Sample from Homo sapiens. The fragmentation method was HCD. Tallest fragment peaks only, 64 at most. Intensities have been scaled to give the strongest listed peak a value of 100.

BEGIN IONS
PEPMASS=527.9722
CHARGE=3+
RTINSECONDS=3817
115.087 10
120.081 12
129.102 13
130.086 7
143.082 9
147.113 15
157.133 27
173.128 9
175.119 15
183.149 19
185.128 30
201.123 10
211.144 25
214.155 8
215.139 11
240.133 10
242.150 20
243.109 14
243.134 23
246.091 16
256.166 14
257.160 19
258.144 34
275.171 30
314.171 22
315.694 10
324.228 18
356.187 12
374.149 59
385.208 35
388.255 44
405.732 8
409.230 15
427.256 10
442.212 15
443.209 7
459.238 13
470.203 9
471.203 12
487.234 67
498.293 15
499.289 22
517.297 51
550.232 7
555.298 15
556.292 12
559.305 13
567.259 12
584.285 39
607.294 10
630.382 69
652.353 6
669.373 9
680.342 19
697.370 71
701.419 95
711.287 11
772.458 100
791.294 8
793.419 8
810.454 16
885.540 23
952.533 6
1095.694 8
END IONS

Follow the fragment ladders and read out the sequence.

The precursor sits at m/z 527.9722 with charge 3+, so the neutral mass is 1580.895 Da.

The y series goes from the C-terminus, and its starting value is water plus a proton (19.018):
y1 147.113: +128.095 = K
y2 275.171: +128.058 = Q
y3 388.255: +113.084 = L/I
y4 517.297: +129.042 = E
y5 630.382: +113.085 = L/I
y6 701.419: +71.037 = A
y7 772.458: +71.039 = A
y8 885.540: +113.082 = L/I
The whole peptide (MH+) lies 696.36 above the last y ion, matching a stretch that the mass alone does not identify

The b ions, taken from the N-terminus, build up from a proton (1.007):
b2 246.091: +245.084 = a gap that fits M + N (order open)
b3 374.149: +128.058 = Q
b4 487.234: +113.085 = L/I
b5 584.285: +97.051 = P
b6 697.370: +113.085 = L/I
b7 810.454: +113.084 = L/I
b9 952.533: +142.079 = a mass that would fit A + A

Result: {245.084}QLPLLAALELQK, incomplete where a mass is shown. L is written for L/I.

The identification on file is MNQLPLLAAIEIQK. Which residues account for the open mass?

245.084 Da is MN, whose residues add up to 245.083.
The whole peptide comes to 1580.896 Da, against 1580.895 measured.

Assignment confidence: near certain
Assignments: y1 +K 147.113 | y2 +Q 275.171 | y3 +I 388.255 | y4 +E 517.297 | y5 +I 630.382 | y5++ 315.694 | y6 +A 701.419 | y7 +A 772.458 | y8 +L 885.540 | b2 +MN 246.091 | b3 +Q 374.149 | b4 +L 487.234 | b5 +P 584.285 | b6 +L 697.370 | b7 +L 810.454 | b9 +AA 952.533 | y1-H2O 129.102 | y1-NH3 130.086 | y2-H2O 257.160 | y2-NH3 258.144 | y4-H2O 499.289 | b4-NH3 470.203 | b5-NH3 567.259 | b6-NH3 680.342 | b7-NH3 793.419 | a4 459.238 | a5 556.292 | a6 669.373 | int. AA-CO 115.087 | int. AA 143.082 | int. LA-CO 157.133 | int. LP-CO 183.149 | int. LA 185.128 | int. LP 211.144 | int. QL-CO 214.155 | int. IE-CO 215.139 | int. QL 242.150 | int. NQ 243.109 | int. IE 243.134 | int. LAA 256.166 | int. AIE 314.171 | int. LPL 324.228 | int. AAIE 385.208 | int. AIEI 427.256